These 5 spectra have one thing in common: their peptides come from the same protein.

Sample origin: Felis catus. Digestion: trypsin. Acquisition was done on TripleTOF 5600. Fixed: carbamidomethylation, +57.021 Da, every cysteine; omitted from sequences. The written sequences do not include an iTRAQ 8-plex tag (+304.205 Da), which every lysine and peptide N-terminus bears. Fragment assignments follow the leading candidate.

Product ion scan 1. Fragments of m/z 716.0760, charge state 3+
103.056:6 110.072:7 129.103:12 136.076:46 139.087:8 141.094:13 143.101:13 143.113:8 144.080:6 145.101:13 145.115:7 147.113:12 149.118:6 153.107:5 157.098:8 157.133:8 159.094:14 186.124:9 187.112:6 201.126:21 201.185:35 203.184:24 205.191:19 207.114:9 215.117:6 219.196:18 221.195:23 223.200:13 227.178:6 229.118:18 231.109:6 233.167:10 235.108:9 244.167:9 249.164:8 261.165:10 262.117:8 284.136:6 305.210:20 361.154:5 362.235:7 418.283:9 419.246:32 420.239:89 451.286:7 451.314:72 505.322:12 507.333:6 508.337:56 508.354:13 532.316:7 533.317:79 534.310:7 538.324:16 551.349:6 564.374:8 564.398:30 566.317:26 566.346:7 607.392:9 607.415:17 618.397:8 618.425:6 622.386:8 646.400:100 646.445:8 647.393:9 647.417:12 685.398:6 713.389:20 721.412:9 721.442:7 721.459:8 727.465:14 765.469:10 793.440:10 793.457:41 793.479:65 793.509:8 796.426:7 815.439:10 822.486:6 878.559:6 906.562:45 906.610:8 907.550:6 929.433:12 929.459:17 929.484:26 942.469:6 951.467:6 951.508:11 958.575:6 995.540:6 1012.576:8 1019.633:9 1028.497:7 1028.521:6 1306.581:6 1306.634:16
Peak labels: 451.31 (y1); 508.34 (y2); 607.42 (y3); 721.46 (y4); 1012.58 (y7); 420.24 (b1); 533.32 (b2); 646.40 (b3); 793.48 (b4); 906.56 (b5); 1019.63 (b6); 995.54 (y7-NH3); 505.32 (a2); 878.56 (a5); 305.21 (intact tag)
Assignment: DIIFLLDGSFNVGK
Est. probability: 90%
Competing matches: nothing close

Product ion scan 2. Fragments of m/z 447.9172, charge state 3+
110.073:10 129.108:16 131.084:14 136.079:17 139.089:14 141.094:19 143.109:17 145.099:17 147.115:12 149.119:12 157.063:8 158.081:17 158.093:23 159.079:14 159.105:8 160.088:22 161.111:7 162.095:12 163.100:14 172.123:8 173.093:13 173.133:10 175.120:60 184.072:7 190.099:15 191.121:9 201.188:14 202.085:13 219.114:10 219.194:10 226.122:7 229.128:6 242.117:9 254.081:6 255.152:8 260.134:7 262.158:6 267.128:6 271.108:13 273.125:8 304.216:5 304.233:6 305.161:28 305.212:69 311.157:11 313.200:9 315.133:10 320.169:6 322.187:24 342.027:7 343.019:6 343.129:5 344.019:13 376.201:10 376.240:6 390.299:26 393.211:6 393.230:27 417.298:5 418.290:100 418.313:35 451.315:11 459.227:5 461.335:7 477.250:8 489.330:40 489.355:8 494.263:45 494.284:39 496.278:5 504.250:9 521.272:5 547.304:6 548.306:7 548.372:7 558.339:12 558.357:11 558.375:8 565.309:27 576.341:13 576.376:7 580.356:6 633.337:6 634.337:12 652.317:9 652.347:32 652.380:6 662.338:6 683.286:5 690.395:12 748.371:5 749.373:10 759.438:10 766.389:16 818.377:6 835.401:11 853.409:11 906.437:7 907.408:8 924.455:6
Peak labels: 175.12 (y1); 322.19 (y2); 393.23 (y3); 494.26 (y4); 565.31 (y5); 652.35 (y6); 766.39 (y7); 853.41 (y8); 924.46 (y9); 418.29 (b1); 489.33 (b2); 576.38 (b3); 690.40 (b4); 158.09 (y1-NH3); 305.16 (y2-NH3); 376.20 (y3-NH3); 477.25 (y4-NH3); 547.30 (y5-H2O); 634.34 (y6-H2O); 748.37 (y7-H2O); 835.40 (y8-H2O); 906.44 (y9-H2O); 558.36 (b3-H2O); 759.44 (b5-H2O); 390.30 (a1); 461.34 (a2); 548.37 (a3); 173.09 (internal-AT); 219.11 (internal-AF); 305.21 (intact tag)
Assignment: IASNSATAFR
Est. probability: 99%
Competing matches: nothing close

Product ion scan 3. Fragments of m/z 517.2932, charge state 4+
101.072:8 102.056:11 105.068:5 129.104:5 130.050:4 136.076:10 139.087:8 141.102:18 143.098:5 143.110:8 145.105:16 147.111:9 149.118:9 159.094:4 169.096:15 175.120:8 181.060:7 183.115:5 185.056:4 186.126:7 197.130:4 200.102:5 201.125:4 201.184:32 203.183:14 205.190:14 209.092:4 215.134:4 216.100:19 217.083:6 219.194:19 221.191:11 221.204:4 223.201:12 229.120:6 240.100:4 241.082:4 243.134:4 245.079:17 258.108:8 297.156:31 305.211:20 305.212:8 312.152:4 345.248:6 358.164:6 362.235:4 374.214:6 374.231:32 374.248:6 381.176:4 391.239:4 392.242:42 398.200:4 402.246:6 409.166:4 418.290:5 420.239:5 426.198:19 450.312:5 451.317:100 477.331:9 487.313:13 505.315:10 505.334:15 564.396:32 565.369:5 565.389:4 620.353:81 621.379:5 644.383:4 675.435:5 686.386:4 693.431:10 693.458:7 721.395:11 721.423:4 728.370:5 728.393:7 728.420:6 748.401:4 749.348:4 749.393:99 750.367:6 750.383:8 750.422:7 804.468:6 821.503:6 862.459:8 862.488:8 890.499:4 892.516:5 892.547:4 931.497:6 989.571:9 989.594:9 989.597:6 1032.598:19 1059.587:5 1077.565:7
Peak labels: 451.32 (y1); 564.40 (y2); 693.46 (y3); 821.50 (y4); 892.55 (y5); 989.59 (y6); 392.24 (b1); 505.33 (b2); 620.35 (b3); 749.39 (b4); 862.49 (b5); 1077.57 (b7); 675.44 (y3-H2O); 804.47 (y4-NH3); 402.25 (y4-H2O²⁺); 487.31 (b2-H2O); 931.50 (b6-H2O); 477.33 (a2); 297.16 (internal-QPA); 426.20 (internal-PAQE); 102.06 (immonium E); 305.21 (intact tag)
Assignment: SLDEISQPAQELK
Est. probability: 99%
Competing matches: nothing close

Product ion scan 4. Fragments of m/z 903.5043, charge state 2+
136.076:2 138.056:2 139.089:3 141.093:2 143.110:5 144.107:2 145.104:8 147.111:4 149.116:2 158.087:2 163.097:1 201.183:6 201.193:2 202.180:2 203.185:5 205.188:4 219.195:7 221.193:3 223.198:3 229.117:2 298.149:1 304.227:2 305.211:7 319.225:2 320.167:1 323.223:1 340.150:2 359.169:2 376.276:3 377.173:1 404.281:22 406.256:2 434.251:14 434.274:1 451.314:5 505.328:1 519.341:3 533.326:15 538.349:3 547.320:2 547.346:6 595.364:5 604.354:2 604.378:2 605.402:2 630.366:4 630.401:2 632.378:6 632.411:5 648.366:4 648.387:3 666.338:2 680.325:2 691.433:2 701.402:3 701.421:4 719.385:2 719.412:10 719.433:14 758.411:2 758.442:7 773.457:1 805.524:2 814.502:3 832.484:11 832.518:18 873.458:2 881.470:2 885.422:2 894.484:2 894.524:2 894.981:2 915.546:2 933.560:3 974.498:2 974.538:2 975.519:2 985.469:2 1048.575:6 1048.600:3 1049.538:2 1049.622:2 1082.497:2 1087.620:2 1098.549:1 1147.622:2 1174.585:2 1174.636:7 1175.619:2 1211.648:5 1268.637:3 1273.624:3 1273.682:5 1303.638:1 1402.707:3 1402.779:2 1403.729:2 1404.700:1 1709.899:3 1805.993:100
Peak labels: 451.31 (y1); 538.35 (y2); 595.36 (y3); 758.44 (y4); 873.46 (y5); 974.50 (y6); 1174.64 (y8); 1273.68 (y9); 404.28 (b1); 533.33 (b2); 719.43 (b4); 832.52 (b5); 933.56 (b6); 1048.58 (b7); 1211.65 (b8); 701.42 (b4-H2O); 814.50 (b5-H2O); 915.55 (b6-H2O); 505.33 (a2); 691.43 (a4); 894.98 (p-NH3²⁺); 136.08 (immonium Y); 305.21 (intact tag)
Assignment: VEVSLTDYGSK
Est. probability: 99%
Competing matches: nothing close

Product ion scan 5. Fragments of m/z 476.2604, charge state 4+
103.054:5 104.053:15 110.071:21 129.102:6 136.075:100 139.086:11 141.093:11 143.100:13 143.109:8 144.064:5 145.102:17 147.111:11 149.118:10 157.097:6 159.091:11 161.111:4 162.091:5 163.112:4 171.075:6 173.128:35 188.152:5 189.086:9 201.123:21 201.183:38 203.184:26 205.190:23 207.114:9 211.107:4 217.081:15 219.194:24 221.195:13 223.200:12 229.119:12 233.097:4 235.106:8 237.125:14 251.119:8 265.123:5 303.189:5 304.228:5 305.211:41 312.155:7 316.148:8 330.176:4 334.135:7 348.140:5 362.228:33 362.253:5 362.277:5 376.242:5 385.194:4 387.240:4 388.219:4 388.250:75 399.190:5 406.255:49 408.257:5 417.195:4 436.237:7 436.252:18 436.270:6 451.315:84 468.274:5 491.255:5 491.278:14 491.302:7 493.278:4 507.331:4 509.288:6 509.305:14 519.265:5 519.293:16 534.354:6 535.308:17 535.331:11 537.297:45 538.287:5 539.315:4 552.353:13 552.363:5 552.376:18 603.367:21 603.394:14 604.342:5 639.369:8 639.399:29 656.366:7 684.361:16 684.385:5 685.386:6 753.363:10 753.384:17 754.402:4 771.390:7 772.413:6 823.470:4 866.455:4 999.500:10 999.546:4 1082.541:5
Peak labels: 451.32 (y1); 552.36 (y2); 639.40 (y3); 406.26 (b1); 537.30 (b2); 684.36 (b3); 771.39 (b4); 999.50 (b6); 534.35 (y2-H2O); 535.33 (y2-NH3); 519.29 (b2-H2O); 753.38 (b4-H2O); 866.46 (b5-H2O); 1082.54 (b7-H2O); 509.31 (a2); 656.37 (a3); 316.15 (internal-SLD); 417.20 (internal-SLDT); 104.05 (immonium M); 136.08 (immonium Y); 305.21 (intact tag)
Assignment: TMFSLDTYSTK
Est. probability: 90%
Competing matches: nothing close

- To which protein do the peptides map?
  Collagen type VI alpha 3 chain (COL6A3, A0ABI7X184).